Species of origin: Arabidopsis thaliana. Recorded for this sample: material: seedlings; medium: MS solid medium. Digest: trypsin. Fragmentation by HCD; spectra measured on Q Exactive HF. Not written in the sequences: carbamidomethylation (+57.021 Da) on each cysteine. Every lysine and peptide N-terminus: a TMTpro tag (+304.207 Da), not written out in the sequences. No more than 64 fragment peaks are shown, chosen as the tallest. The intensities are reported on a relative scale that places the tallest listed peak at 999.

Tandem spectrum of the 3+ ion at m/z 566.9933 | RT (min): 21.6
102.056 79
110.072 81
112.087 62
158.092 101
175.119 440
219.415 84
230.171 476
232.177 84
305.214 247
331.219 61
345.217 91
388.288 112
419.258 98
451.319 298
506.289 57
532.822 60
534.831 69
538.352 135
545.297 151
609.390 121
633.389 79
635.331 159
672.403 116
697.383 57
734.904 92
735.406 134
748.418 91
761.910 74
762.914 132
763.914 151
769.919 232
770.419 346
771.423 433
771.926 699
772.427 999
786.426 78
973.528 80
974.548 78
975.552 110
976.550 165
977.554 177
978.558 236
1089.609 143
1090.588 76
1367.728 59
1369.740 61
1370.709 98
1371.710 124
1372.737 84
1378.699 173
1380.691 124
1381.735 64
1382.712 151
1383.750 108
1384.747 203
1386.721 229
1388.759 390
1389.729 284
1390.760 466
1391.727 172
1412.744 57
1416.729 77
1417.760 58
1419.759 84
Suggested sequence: NSEISKQER
Estimated confidence: good, 90%
Other contenders: none in contention
PTMs: only the fixed ones | Elemental formula: C59[13C]14H125N17[15N]4O24 | Calculated mass: 1697.9557 Da | Mass error: +1.4 ppm | Backbone bonds with an ion: 5 of 8 | Precursor neutral mass: 1697.958 Da
Labelled peaks:
imm E 102.056
imm R-NH3 112.087
y1-NH3 158.092
y1 175.119
cleaved tag 305.214
b1 419.258
b2 506.289
y6++ 532.822
b3 635.331
b4 748.418